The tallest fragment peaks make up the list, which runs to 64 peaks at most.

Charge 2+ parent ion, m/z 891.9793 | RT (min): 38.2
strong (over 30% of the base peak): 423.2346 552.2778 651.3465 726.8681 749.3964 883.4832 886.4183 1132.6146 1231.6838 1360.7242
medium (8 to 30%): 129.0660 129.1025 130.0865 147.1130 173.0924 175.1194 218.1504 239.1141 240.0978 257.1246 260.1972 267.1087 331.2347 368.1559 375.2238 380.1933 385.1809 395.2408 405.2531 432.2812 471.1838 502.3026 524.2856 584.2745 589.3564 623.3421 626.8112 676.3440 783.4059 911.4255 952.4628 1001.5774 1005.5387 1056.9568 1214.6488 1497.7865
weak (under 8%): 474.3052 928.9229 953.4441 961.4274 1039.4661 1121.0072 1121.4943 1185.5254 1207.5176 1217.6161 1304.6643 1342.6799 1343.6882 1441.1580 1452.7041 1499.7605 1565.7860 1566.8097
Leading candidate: TAIHEVMEQGRVTIAK (high)
Formula: C76H131N23O24S; Calculated mass: 1781.9458 Da; Precursor mass error: -1.0 ppm; Intensity explained: 67%; From protein: DNA replication licensing factor MCM3 (Mcm3, P25206); Protein positions: 420-435; Precursor neutral mass: 1781.944 Da
Annotated peaks: 129.10 y1-H2O; 130.09 y1-NH3; 147.11 y1; 173.09 b2; 218.15 y2; 239.11 internal-HE-CO; 267.11 internal-HE; 331.23 y3; 380.19 internal-IHE; 395.24 a4; 423.23 b4; 432.28 y4; 524.29 a5; 552.28 b5; 626.81 b11²⁺; 651.35 b6; 676.34 b12²⁺; 726.87 b13²⁺; 749.40 y13²⁺; 783.41 b14²⁺; 911.43 b8; 1001.58 y9; 1132.61 y10; 1214.65 y11-NH3; 1231.68 y11; 1343.69 y12-NH3; 1360.72 y12; 1497.79 y13

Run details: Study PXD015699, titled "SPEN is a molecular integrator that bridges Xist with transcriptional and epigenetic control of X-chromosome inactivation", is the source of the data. Source species: Mus musculus. Sample conditions: material: nuclear extract; extract: GFP-trap immunoprecipitate. Proteolysis was carried out with trypsin. MS2 spectra: HCD, acquired on Q Exactive HF-X.